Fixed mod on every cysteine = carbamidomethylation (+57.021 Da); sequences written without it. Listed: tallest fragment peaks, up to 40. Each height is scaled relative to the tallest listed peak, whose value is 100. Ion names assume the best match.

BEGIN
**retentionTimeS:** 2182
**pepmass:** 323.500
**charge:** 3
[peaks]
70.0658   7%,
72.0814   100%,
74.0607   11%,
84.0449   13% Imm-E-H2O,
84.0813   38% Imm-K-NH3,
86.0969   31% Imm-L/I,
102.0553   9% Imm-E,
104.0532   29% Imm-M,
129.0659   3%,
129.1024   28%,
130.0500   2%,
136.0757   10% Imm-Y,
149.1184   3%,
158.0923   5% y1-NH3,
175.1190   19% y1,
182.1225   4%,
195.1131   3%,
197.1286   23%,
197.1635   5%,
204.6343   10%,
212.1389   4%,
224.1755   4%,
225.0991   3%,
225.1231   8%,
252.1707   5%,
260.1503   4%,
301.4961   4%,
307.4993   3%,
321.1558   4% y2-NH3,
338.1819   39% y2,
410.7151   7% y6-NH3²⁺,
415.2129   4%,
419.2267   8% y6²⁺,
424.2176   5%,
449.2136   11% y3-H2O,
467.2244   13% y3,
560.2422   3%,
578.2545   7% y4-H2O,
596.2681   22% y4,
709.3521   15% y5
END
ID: MKIEEYR (confidence 0.99)
Calculated mass: 967.4797 Da
Bond coverage: 6 of 6
Organism: Segatella baroniae
Precursor neutral mass: 967.478 Da

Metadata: Sample: Segatella baroniae B14. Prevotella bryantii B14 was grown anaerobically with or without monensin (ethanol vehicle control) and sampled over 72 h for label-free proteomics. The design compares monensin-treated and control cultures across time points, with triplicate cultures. Sample details: strain: B14; material: cells; medium: M2-B. Proteolysis was carried out with trypsin. Fragmentation by HCD; spectra measured on Q Exactive HF.